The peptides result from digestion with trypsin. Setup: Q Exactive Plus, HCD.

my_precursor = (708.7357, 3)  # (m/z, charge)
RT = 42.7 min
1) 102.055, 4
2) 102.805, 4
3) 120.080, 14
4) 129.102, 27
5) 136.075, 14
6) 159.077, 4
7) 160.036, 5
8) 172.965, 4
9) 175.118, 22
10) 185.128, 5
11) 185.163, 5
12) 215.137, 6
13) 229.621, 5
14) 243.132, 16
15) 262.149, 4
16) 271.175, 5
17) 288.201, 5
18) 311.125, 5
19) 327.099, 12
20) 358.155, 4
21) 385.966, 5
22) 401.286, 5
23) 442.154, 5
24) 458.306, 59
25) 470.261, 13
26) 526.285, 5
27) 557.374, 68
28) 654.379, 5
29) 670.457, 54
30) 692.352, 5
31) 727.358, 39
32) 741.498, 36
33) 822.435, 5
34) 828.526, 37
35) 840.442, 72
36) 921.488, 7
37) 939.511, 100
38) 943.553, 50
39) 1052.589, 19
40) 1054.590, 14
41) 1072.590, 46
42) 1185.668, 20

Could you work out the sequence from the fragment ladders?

The precursor ion at m/z 708.7357 carries charge 3+, so its neutral mass is 2123.185 Da.

y-ion series, C-terminus onward, starting at 19.018 (water plus a proton):
y1 175.118: +156.100 = R
y2 288.201: +113.083 = L/I
y3 401.286: +113.085 = L/I
y4 458.306: +57.020 = G
y5 557.374: +99.068 = V
y6 670.457: +113.083 = L/I
y7 741.498: +71.041 = A
y8 828.526: +87.028 = S
y9 943.553: +115.027 = D
y10 1072.590: +129.037 = E
y11 1185.668: +113.078 = L/I
From the final y ion to the full peptide (MH+): 938.52 = an unassigned stretch

b ladder, read from the N-terminal end, beginning with a proton (1.007):
b 727.358: +726.351 = an unassigned stretch
b 840.442: +113.084 = L/I
b 939.511: +99.069 = V
b 1052.589: +113.078 = L/I

The steps fix [726.351]LVLEDSALVGLLR, where a mass stands for residues that they leave open. Mass does not tell L from I, so L stands for either.

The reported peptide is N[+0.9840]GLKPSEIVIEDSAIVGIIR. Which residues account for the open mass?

N[+0.9840]GLKPSE weighs 726.355, for the gap of 726.351.
Whole peptide: calculated 2123.184 Da, measured 2123.185.

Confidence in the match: fairly high
What each peak is:
mz,ion
939.511,b9+
840.442,b8+
557.374,y5+
458.306,y4+
670.457,y6+
943.553,y9+
1072.590,y10+
727.358,b7+
828.526,y8+
741.498,y7+
175.118,y1+
1185.668,y11+
1052.589,b10+
243.132,internal EI
1054.590,y10-H2O+
470.261,b9++
215.137,internal EI-CO
401.286,y3+
271.175,y2-NH3+
526.285,internal PSEIV
288.201,y2+
692.352,b13++
822.435,b8-H2O+
185.128,internal AI
159.077,internal SA
102.055,E immonium